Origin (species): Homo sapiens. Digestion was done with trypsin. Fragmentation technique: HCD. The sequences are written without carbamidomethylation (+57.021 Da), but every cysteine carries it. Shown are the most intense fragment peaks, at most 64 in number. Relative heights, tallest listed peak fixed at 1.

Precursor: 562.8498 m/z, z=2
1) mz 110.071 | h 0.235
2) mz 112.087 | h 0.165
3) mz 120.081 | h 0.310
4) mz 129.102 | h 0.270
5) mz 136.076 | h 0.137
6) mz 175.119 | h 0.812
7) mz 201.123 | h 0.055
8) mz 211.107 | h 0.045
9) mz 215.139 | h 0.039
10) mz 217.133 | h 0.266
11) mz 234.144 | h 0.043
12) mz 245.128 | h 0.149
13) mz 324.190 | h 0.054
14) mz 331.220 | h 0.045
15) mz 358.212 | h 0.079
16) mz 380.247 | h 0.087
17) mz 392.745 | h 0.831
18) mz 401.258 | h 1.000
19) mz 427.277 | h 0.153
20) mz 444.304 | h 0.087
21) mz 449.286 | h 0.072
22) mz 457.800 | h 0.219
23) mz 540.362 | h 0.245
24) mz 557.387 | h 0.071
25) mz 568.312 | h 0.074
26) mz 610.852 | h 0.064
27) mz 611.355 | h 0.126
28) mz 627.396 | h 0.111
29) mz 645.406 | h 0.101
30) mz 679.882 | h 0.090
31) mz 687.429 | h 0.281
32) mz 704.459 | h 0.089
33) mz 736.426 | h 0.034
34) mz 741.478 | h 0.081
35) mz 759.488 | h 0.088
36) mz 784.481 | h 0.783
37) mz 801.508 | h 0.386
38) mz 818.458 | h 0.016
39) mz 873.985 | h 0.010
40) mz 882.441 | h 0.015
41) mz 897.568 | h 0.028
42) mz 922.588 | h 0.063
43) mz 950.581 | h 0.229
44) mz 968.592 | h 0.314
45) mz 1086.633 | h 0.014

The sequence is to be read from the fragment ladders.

In neutral form, the 2+ precursor at m/z 562.8498 has a mass of 1123.685 Da.

Here is the y series, read from the C-terminus and starting from water plus a proton (19.018):
y1 175.119: +156.101 = R
y2 331.220: +156.101 = R
y3 444.304: +113.084 = L/I
y4 557.387: +113.083 = L/I
y5 704.459: +147.072 = F
y6 801.508: +97.049 = P
Remainder from the last y ion to MH+: 323.18 = an open gap

b ladder as read from the N-terminus, with a proton (1.007) as the base:
b(n) 211.107: +210.100 = an open gap
b(n) 324.190: +113.083 = L/I
b(n) 568.312: +244.122 = a gap that could be F + P, or L/I + M
b(n) 950.581: +382.269 = an open gap
Interval from the last b ion to the full peptide (MH+ less H2O): 156.10 = R

So far the sequence reads {210.100}LPFLLRR, with masses in place of the unread parts. Mass does not tell L from I, so L stands for either.

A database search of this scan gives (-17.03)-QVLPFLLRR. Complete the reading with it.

(-17.03)-QV accounts for the 210.100 gap (calc. 210.100).
Whole peptide: calculated 1123.687 Da, measured 1123.685.

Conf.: 99%
Ion assignments:
175.119: y1
331.220: y2
444.304: y3
557.387: y4
704.459: y5
801.508: y6
401.258: y6^2
457.800: y7^2
211.107: b2
324.190: b3
568.312: b5
950.581: b8
427.277: y3-NH3
540.362: y4-NH3
687.429: y5-NH3
784.481: y6-NH3
392.745: y6-NH3^2
897.568: y7-NH3
449.286: y7-NH3^2
922.588: a8
217.133: int PF-CO
245.128: int PF
358.212: int LPF
627.396: int PFLLR
112.087: R-NH3 immonium
120.081: F immonium